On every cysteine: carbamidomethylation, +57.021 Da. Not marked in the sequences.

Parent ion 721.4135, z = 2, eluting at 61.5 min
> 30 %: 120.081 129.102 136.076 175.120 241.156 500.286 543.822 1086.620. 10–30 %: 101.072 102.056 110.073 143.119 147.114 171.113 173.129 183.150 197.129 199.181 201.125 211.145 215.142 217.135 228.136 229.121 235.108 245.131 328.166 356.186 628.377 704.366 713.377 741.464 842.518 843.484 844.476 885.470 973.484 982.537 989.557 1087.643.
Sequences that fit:
#1 [+27.9949]-VLDPFTIKPLDR | 0.85
Mods: formylation on the N-terminus | Mass error: +10.2 ppm | Matched intensity: 56% | Bonds covered: 7 of 11 | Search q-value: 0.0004 | Protein match: Transketolase (TKT, P29401) | Taxon: Homo sapiens | Measured neutral mass: 1440.812 Da | Stretches of unproven order: V1-L2, P4-F5, P9-D11
Labelled peaks:
y1 175.120
y4 500.286
y5 628.377
y6 741.464
y7 842.518
y9 1086.620
y9^2 543.822
b2 241.156
b3 356.186
int PL-CO 183.150
int TI-H2O 197.129
int LD-CO 201.125
int PL 211.145
int TI 215.142
int PF-CO 217.135
int LD 229.121
int PF 245.131
immonium F 120.081

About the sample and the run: The sample was prepared from Homo sapiens. Conditions of this sample: material: kidney biopsy, formalin-fixed paraffin-embedded; clinical group: focal segmental glomerulosclerosis (children). Protease: trypsin. Fragmentation was carried out by HCD, with Q Exactive HF as the instrument.